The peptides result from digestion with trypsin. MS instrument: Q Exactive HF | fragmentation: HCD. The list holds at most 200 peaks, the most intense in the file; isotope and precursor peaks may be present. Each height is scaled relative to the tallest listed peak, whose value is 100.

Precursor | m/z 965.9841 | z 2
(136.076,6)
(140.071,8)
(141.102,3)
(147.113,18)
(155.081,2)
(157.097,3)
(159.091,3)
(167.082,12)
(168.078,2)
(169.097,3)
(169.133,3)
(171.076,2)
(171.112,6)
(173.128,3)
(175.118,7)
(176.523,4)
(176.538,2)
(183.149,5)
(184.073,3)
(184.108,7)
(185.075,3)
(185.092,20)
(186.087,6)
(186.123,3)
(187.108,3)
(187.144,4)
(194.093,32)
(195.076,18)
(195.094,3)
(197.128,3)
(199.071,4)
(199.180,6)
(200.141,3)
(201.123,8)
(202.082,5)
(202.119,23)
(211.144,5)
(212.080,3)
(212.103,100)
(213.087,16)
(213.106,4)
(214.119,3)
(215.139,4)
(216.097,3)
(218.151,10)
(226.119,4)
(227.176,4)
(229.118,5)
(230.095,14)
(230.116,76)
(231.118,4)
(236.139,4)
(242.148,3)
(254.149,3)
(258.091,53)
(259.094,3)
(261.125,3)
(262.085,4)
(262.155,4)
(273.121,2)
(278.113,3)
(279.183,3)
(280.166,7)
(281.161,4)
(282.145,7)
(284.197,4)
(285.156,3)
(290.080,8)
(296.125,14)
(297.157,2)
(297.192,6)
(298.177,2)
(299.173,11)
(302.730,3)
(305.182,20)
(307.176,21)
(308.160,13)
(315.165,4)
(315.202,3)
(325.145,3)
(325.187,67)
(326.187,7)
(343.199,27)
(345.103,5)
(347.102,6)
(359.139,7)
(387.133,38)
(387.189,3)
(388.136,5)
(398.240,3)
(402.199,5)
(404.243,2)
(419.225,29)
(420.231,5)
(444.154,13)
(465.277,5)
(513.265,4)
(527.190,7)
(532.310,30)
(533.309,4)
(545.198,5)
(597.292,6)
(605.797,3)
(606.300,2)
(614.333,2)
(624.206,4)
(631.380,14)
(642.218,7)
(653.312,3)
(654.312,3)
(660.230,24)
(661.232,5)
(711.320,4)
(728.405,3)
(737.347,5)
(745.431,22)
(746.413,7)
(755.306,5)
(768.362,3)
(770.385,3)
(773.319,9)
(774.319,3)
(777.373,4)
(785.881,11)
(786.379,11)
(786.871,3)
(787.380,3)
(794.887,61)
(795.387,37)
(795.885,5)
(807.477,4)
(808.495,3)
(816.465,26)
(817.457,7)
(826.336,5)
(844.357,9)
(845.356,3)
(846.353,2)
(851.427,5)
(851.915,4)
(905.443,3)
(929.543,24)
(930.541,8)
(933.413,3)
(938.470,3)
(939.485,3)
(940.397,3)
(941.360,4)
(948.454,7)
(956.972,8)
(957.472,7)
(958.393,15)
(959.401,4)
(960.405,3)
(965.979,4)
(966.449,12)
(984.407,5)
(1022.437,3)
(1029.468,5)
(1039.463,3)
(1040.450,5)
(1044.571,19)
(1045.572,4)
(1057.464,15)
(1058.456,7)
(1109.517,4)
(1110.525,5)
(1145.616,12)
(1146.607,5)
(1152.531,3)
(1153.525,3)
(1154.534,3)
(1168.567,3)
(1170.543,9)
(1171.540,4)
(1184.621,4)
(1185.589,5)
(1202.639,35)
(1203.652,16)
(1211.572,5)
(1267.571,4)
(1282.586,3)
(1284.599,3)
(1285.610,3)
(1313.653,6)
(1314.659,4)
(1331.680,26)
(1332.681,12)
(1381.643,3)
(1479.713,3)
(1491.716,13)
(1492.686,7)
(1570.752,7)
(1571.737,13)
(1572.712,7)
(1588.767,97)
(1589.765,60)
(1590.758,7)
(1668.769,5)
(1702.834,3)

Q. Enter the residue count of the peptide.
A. Peptide length = 18 residues.

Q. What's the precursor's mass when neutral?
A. Evaluating 2 × (m/z − 1.00728) gives 1929.954 Da.

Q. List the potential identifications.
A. QTIPC[Carbamidomethyl]EGTDLANVLNSAK (confidence 99%)

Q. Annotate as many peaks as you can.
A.
147.113: y1
183.149: int. IP-CO
184.073: int. NS-H2O
186.087: int. AN
186.123: int. NV-CO
187.144: int. TI-CO
197.128: int. TI-H2O
200.141: y2-H2O
201.123: y2-NH3
202.082: int. NS
202.119: a2
211.144: int. IP
212.103: b2-H2O
213.087: b2-NH3
213.106: b2-H2O isotope
214.119: int. NV
215.139: int. TI
218.151: y2
229.118: int. DL
230.095: int. PC[Carbamidomethyl]-CO
230.116: b2
231.118: b2 isotope
258.091: int. PC[Carbamidomethyl]
259.094: int. PC[Carbamidomethyl] isotope
262.085: int. C[Carbamidomethyl]E-CO
273.121: int. NSA
285.156: int. ANV
290.080: int. C[Carbamidomethyl]E
297.157: int. LNS-H2O
299.173: int. LAN
305.182: y3
315.165: int. LNS
315.202: a3
325.187: b3-H2O
343.199: b3
347.102: int. C[Carbamidomethyl]EG
387.133: int. PC[Carbamidomethyl]E
387.189: int. GTDL
388.136: int. PC[Carbamidomethyl]E isotope
398.240: int. LANV
402.199: y4-NH3
419.225: y4
420.231: y4 isotope
444.154: int. PC[Carbamidomethyl]EG
465.277: y9^2+
532.310: y5
533.309: y5 isotope
631.380: y6
660.230: int. PC[Carbamidomethyl]EGTD
661.232: int. PC[Carbamidomethyl]EGTD isotope
711.320: b6-H2O
737.347: y14-H2O^2+
745.431: y7
785.881: y15-H2O^2+
786.379: y15-H2O^2+ isotope
794.887: y15^2+
795.387: y15^2+ isotope
795.885: y15^2+ 2nd isotope
816.465: y8
851.427: y16^2+
929.543: y9
930.541: y9 isotope
956.972: p-H2O^2+
957.472: p-H2O^2+ isotope
965.979: p^2+
984.407: b9-H2O
1044.571: y10
1045.572: y10 isotope
1145.616: y11
1184.621: y12-H2O
1202.639: y12
1203.652: y12 isotope
1282.586: b12-H2O
1331.680: y13
1332.681: y13 isotope
1381.643: b13-H2O
1491.716: y14
1570.752: y15-H2O
1571.737: y15-NH3
1588.767: y15
1589.765: y15 isotope
1590.758: y15 2nd isotope